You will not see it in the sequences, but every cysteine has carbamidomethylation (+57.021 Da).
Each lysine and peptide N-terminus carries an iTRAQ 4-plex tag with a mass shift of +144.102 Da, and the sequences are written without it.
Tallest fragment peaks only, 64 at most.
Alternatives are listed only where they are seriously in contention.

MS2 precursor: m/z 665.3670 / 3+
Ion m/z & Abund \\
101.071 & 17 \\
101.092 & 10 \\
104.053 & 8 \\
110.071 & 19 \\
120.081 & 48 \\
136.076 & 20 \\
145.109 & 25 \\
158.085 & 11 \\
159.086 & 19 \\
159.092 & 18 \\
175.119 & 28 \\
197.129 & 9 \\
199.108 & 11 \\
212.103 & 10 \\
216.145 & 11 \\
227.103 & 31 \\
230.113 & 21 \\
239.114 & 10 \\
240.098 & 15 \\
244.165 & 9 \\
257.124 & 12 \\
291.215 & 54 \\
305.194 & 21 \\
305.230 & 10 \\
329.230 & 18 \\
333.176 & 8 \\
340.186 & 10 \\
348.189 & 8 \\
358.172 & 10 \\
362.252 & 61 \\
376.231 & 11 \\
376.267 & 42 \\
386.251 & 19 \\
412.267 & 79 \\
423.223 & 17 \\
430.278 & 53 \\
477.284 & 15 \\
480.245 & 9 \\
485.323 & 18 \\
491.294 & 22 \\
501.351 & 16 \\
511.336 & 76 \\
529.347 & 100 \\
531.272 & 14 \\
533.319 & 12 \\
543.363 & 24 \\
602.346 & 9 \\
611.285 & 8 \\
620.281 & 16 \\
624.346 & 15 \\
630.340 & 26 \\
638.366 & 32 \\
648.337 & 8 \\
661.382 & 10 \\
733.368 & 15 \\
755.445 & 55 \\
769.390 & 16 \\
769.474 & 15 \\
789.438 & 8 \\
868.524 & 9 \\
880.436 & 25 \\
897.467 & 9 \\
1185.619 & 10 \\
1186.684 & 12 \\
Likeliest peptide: no peptide assigned
Observed mass: 1993.079 Da

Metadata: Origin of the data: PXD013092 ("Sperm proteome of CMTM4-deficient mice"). The material is from Mus musculus. Sample details: material: sperm; itraq mix: Cmtm4 knockout and wild type. Peptides were generated by digestion with trypsin. Instrument for these spectra: Q Exactive.